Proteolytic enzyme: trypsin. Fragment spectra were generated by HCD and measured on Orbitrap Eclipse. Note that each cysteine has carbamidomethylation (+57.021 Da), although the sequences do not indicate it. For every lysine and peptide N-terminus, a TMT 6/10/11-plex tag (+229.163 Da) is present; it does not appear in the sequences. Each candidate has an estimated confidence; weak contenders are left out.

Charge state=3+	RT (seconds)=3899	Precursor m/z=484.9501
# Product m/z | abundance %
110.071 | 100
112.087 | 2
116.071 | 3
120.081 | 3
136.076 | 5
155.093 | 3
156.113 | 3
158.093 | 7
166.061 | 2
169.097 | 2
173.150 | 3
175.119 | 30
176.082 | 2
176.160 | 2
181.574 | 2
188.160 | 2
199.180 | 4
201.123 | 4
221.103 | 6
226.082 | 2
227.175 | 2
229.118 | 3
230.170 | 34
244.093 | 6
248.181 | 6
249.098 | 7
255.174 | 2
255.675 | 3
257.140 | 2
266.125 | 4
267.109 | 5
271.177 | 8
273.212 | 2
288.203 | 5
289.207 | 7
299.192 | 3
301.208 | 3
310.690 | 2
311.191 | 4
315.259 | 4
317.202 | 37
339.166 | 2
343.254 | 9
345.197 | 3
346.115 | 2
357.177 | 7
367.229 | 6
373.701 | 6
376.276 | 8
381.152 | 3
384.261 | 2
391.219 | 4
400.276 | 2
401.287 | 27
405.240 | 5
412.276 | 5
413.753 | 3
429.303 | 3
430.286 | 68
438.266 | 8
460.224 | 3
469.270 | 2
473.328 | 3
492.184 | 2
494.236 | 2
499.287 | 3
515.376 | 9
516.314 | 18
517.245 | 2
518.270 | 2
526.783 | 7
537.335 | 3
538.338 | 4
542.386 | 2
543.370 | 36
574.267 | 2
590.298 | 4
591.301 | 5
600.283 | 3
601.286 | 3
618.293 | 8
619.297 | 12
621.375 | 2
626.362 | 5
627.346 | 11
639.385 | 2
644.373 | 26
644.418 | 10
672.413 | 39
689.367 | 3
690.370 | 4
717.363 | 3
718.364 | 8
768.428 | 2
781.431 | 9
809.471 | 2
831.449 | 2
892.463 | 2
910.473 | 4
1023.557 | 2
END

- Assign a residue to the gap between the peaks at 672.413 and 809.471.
  The interval measures 137.058 and matches histidine (H), residue mass 137.059.

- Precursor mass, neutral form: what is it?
  Neutral mass: 1451.828 Da; formula: (m/z − 1.00728) × 3.

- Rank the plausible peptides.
  SIIEHQDLLR (very high)

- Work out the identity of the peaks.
  immonium H (110.071), immonium R-NH3 (112.087), y1-NH3 (158.093), y1 (175.119), int(II-CO) (199.180), int(DL-CO) (201.123), int(II) (227.175), int(DL) (229.118), whole tag (230.170), int(QD) (244.093), int(EH-H2O) (249.098), int(HQ) (266.125), int(EH) (267.109), y2-NH3 (271.177), y2 (288.203), a1 (289.207), b1 (317.202), int(QDL) (357.177), int(HQD) (381.152), y3-NH3 (384.261), y6^2 (391.219), y3 (401.287), b5^2 (405.240), b2-H2O (412.276), b2 (430.286), b6^2 (469.270), int(HQDL) (494.236), y4-NH3 (499.287), a3 (515.376), y4 (516.314), b7-NH3^2 (518.270), b7^2 (526.783), b3 (543.370), y5-H2O (626.362), y5-NH3 (627.346), y5 (644.373), a4 (644.418), b4 (672.413), y6 (781.431), b5 (809.471), y7-H2O (892.463), y7 (910.473), y8 (1023.557)